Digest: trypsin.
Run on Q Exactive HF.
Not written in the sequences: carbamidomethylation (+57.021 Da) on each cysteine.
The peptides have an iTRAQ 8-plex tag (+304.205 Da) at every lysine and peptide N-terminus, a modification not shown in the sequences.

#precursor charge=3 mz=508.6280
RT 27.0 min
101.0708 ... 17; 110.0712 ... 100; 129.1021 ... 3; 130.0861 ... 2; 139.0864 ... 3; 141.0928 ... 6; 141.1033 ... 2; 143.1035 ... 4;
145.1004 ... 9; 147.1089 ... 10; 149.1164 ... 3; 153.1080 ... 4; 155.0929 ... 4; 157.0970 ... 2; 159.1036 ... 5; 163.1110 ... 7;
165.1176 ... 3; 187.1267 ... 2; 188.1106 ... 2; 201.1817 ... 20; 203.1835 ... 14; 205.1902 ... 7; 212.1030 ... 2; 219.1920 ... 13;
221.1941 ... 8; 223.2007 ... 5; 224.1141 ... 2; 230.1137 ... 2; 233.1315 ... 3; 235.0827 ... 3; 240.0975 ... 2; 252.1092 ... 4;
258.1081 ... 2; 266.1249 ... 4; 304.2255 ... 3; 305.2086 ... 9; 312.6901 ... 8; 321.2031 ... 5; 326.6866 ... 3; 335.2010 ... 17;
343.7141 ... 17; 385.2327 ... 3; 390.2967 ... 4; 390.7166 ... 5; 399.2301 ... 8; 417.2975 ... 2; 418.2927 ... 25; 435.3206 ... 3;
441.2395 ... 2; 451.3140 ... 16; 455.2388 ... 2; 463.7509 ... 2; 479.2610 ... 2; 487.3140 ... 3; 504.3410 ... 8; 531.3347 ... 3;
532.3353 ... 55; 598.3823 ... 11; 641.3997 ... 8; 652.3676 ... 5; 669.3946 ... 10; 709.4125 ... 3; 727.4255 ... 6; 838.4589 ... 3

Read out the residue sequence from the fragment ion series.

The precursor ion (m/z 508.6280, charge 3+) has a neutral mass of 1522.862 Da.

y ladder (C-terminus first), start = water + proton (19.018):
y1 451.3140: +432.2962 = K(+304.21)
y2 598.3823: +147.0683 = F
y3 727.4255: +129.0432 = E
Spacing between the final y ion and MH+: 796.44 = a gap of unknown composition

For the b series, read from the N-terminus and start from a proton (1.007):
b1 418.2927: +417.2854 = L/I with the terminal +304.21
b2 532.3353: +114.0426 = N
b3 669.3946: +137.0593 = H

Between the cleavages of b 669.3946 and y 727.4255, by the precursor mass: 128.06 = Q

The peptide in the match is LNHQEFK, at 1522.872 Da by calculation. These steps cannot tell L from I.

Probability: 99%
Ions assigned:
m/z 451.31: y1
m/z 598.38: y2
m/z 727.43: y3
m/z 418.29: b1
m/z 532.34: b2
m/z 669.39: b3
m/z 335.20: b3^2
m/z 399.23: b4^2
m/z 463.75: b5^2
m/z 709.41: y3-H2O
m/z 838.46: y4-NH3
m/z 652.37: b3-NH3
m/z 326.69: b3-NH3^2
m/z 390.72: b4-NH3^2
m/z 455.24: b5-NH3^2
m/z 390.30: a1
m/z 504.34: a2
m/z 641.40: a3
m/z 224.11: internal-NH-CO
m/z 230.11: internal-QE-CO
m/z 240.10: internal-QE-H2O
m/z 252.11: internal-NH
m/z 258.11: internal-QE
m/z 266.12: internal-HQ
m/z 101.07: immonium Q
m/z 110.07: immonium H
m/z 305.21: tag ion